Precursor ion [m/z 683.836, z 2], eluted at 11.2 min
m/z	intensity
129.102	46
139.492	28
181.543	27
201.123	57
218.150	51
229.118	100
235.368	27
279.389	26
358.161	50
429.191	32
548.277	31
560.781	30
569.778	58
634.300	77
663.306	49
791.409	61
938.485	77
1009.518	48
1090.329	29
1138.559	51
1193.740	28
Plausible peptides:
1. VEEAFKDQMAAK [99%]
Elemental formula: C59H95N15O20S; Protein match: NADH-quinone oxidoreductase subunit NuoF (CPZ25_006595, A0A4P9C6A1); Precursor neutral mass: 1365.657 Da; Residues the ladder does not order: Q8-A10, A11-K12
Ion assignments: 129.102 (y1-H2O+), 201.123 (a2+), 218.150 (y2+), 229.118 (b2+), 358.161 (b3+), 429.191 (b4+), 548.277 (y5+), 560.781 (y10-H2O++), 569.778 (y10++), 634.300 (y11++), 663.306 (y6+), 791.409 (y7+), 938.485 (y8+), 1009.518 (y9+), 1138.559 (y10+)

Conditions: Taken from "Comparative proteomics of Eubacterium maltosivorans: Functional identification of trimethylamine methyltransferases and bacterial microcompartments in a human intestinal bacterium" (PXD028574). Taxonomy: Eubacterium maltosivorans. Sample details: material: cells; medium: basal medium with 2.5 g/L peptone and 2.5 g/L yeast extract; treatment: carnitine; dose: 20 mM; time: late exponential phase. Digest: trypsin. Acquisition details: instrument Orbitrap Exploris 480, fragmentation HCD.